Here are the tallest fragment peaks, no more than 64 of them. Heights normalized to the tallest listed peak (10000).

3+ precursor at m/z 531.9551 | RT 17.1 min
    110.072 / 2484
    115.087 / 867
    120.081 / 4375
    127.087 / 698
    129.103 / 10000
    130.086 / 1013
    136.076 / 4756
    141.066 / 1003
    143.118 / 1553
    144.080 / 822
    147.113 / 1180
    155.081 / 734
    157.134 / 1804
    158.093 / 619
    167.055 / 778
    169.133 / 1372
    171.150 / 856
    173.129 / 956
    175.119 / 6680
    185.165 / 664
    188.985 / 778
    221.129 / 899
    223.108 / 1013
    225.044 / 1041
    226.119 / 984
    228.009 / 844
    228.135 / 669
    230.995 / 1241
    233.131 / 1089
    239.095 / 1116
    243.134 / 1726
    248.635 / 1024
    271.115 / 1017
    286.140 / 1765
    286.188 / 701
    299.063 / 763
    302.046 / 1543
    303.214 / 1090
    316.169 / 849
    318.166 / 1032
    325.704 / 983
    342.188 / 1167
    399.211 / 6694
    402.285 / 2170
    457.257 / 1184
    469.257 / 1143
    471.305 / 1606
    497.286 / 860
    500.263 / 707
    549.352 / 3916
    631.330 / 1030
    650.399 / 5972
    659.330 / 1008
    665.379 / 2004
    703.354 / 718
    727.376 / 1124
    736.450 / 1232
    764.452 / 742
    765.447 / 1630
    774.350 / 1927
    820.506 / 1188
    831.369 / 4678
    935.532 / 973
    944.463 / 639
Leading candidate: RGQGPYDGLTFVKR
Reliability: 99%
Other candidates: none in contention
Error: +0.7 ppm
Share of listed intensity explained: 50%
From protein: Vitamin B12-dependent ribonucleotide reductase (nrdJ, A0A0K2GCN6)
Residues: 10-23
Protein's organism: Nitrospira moscoviensis
Stretches of unproven order: R1-Q3
What each peak is:
175.119	y1
303.214	y2
402.285	y3
549.352	y4
650.399	y5
325.704	y5^2
820.506	y7
935.532	y8
342.188	b3
399.211	b4
248.635	b5^2
659.330	b6
774.350	b7
831.369	b8
944.463	b9
158.093	y1-NH3
286.188	y2-NH3
631.330	a6
127.087	GP-CO internal
155.081	GP internal
286.140	DGL internal
120.081	immonium F
136.076	immonium Y

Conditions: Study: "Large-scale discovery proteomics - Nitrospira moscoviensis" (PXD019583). The biological source of the sample is Nitrospira moscoviensis. Soluble proteins: bead/sonication lysis, TCA precipitation, urea, DTT/IAM, trypsin, high pH RP fractionation (8 fractions). Membranes: French press, ultracentrifugation, DDM solubilisation, LysC/trypsin/chymotrypsin digests, Oasis HLB. Nano-LC DDA on Q Exactive Plus, duplicate injections. Proteins were subjected to digestion with trypsin.